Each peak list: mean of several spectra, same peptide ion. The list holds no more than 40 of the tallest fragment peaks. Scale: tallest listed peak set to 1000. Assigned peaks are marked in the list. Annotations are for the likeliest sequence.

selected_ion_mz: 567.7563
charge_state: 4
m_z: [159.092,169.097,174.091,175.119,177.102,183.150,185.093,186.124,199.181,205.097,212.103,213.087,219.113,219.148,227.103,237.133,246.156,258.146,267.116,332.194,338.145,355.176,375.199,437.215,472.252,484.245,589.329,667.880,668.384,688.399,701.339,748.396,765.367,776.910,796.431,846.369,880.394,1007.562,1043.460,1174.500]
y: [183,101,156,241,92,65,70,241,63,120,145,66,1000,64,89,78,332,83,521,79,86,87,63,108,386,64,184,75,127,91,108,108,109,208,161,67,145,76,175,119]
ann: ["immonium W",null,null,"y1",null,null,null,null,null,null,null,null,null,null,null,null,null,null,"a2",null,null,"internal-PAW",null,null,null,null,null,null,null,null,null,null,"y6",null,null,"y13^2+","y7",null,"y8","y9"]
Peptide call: YMPGKPAWYMYDSC[+57.0215]QSKR
How sure: highly likely
Mods: carbamidomethylation on C14
Molecular formula: C101H146N26O28S3
Theoretical neutral mass: 2266.9962 Da
Matched intensity: 26%
Bond coverage: 6 of 17
From protein: Putative acyl-CoA thioester hydrolase YbhC (ybhC, P46130)
Organism: Escherichia coli

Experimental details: Species: Escherichia coli. Ion dissociation was performed by HCD.